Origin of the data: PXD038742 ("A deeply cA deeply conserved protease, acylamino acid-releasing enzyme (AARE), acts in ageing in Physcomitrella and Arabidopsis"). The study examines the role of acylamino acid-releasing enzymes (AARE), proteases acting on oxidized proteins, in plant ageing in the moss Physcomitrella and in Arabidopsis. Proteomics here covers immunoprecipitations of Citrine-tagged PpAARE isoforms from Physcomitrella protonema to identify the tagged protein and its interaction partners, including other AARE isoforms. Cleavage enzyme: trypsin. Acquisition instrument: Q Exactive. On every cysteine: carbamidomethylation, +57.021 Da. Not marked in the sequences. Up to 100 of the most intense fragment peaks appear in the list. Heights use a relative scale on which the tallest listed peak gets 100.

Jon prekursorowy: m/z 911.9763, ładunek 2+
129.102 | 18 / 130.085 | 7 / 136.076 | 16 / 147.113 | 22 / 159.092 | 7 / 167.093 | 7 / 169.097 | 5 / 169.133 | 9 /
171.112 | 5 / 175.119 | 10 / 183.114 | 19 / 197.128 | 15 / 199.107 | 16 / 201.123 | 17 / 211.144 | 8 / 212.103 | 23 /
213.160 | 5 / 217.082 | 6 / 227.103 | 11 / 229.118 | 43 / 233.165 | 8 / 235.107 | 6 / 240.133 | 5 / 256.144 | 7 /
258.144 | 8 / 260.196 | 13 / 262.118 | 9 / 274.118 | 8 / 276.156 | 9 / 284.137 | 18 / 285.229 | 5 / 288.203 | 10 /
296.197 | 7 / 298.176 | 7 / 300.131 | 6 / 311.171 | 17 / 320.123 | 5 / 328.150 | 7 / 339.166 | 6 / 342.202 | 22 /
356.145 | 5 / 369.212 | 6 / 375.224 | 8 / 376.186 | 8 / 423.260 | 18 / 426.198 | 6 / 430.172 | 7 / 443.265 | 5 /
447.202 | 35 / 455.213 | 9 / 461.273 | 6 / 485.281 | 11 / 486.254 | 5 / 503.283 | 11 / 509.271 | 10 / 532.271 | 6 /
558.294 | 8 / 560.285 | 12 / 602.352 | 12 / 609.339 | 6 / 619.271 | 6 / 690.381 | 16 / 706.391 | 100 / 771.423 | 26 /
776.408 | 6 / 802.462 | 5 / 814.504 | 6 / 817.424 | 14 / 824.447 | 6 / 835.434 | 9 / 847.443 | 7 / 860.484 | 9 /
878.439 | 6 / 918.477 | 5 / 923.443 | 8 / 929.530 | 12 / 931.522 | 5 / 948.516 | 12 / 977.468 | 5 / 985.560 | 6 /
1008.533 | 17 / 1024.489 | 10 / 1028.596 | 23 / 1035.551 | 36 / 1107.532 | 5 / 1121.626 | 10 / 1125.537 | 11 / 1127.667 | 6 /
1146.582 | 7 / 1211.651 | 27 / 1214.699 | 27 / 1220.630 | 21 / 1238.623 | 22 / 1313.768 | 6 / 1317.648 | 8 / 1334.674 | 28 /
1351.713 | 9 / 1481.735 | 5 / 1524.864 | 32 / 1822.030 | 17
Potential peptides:
#1 IDLFNGQSLEPWYLK - high
Elemental formula: C87H127N19O24; Theoretical neutral mass: 1821.9301 Da; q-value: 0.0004; Order taken from the database: I1-D2, G6-Q7
Explained peaks: 129.102 is y1-H2O, 130.085 is y1-NH3, 136.076 is Y immonium, 147.113 is y1, 159.092 is W immonium, 201.123 is a2, 229.118 is b2, 260.196 is y2, 300.131 is int. NGQ, 342.202 is b3, 376.186 is int. DLF, 423.260 is y3, 447.202 is int. PWY, 509.271 is y8-H2O++, 560.285 is int. PWYL, 609.339 is y4, 706.391 is y5, 817.424 is y6-H2O, 835.434 is y6, 948.516 is y7, 1035.551 is y8, 1146.582 is y9-NH3, 1220.630 is y10, 1317.648 is y11-NH3, 1334.674 is y11, 1481.735 is y12
Apparently also in the isolation window: VPTPNVSVVDLVVQVEK (2+), giving 197.128 is b2, 276.156 is y2, 298.176 is b3, 375.224 is y3, 503.283 is y4, 602.352 is y5, 814.504 is y7, 929.530 is y8, 1008.533 is b10, 1028.596 is y9, 1121.626 is b11, 1127.667 is y10, 1214.699 is y11, 1313.768 is y12, 1524.864 is y14